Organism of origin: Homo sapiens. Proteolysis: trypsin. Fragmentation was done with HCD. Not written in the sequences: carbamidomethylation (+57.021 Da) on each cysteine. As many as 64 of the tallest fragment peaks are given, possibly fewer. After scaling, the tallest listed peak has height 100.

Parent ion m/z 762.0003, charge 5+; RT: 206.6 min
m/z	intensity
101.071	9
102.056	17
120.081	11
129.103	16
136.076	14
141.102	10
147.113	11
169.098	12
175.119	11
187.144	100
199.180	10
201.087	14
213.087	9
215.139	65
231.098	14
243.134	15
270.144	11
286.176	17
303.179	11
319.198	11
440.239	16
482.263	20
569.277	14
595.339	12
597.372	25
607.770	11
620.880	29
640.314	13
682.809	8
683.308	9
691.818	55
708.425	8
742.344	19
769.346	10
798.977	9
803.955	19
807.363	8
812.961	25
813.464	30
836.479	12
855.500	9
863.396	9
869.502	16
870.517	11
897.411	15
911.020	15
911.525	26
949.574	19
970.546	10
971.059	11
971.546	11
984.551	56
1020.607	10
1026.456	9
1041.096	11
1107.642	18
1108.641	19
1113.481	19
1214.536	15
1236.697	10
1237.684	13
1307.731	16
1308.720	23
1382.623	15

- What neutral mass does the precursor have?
  First m/z − 1.00728, then × 5: 3804.965 Da.

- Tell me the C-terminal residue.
  Residue: arginine (R).

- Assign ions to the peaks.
  101.071 imm Q
102.056 imm E
120.081 imm F
141.102 internal PA-CO
169.098 internal PA
175.119 y1
187.144 internal TL-CO
201.087 internal EA
213.087 internal ET-H2O
215.139 internal TL
231.098 internal ET
243.134 internal EI
270.144 internal TPA
303.179 y2
440.239 y3
569.277 y4
597.372 b5
607.770 y10^2
620.880 b10^2
640.314 y5
682.809 y12-H2O^2
683.308 y12-NH3^2
691.818 y12^2
742.344 y13^2
769.346 y6
803.955 b14-H2O^2
812.961 b14^2
813.464 b14^2 M+1
863.396 y15^2
869.502 b15^2
897.411 y7
911.020 b16-H2O^2
911.525 b16-NH3^2
984.551 b17^2
1026.456 y8
1041.096 b18^2
1113.481 y9
1214.536 y10
1382.623 y12

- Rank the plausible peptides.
  RLIVDVIRFQPGETLTEILETPATSEQEAEHQR
Estimated probability: 99%

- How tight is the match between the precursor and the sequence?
  Referenced to the computed m/z of 762.0002, the error is +0.1 ppm.

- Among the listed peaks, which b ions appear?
  b5, b10, b14, b15, b17 and b18.

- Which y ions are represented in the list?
  y1, y2, y3, y4, y5, y6, y7, y8, y9, y10, y12, y13 and y15.

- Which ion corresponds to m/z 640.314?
  The peak at m/z 640.314 is the ion y5, which here means the last 5 residues (AEHQR), charge 1+.